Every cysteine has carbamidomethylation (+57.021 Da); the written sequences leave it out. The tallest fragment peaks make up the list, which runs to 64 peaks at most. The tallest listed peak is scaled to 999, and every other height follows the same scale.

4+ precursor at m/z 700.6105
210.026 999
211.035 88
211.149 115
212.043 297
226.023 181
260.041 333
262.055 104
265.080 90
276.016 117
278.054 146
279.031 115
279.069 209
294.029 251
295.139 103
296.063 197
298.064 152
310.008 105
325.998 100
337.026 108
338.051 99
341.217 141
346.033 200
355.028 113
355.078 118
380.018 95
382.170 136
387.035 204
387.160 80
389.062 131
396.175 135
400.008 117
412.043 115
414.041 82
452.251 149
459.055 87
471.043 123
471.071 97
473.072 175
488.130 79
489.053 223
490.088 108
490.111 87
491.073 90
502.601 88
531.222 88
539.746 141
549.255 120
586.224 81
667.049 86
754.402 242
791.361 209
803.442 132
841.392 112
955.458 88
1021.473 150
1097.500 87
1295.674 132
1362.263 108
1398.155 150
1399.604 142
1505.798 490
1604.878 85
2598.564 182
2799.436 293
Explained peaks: 1505.798 -> y14; 2799.436 -> prec; 791.361 -> b7; 1021.473 -> b9-18; 539.746 -> b10-18^2; 1295.674 -> y12; 841.392 -> y8; 502.601 -> y14^3; 531.222 -> b5-18; 1604.878 -> y15
Candidate: M(+15.99)SKGEELFTGVVPILVELDGDVNGHK
Posterior probability: 60%
Precursor neutral mass: 2798.413 Da

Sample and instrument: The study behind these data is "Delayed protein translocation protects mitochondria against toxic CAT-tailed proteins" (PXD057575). Sample origin: Saccharomyces cerevisiae. Experimental condition: material: cells; treatment: GFP-Trap pull-down of NS-mtGFP; medium: SLac-Ura with 0.5% galactose; time: 20 h growth; extract: on-bead tryptic digest. The protease used was trypsin. The instrument in this experiment was impact II. Processing: isotope clusters collapsed and converted to charge 1; other peaks left as measured.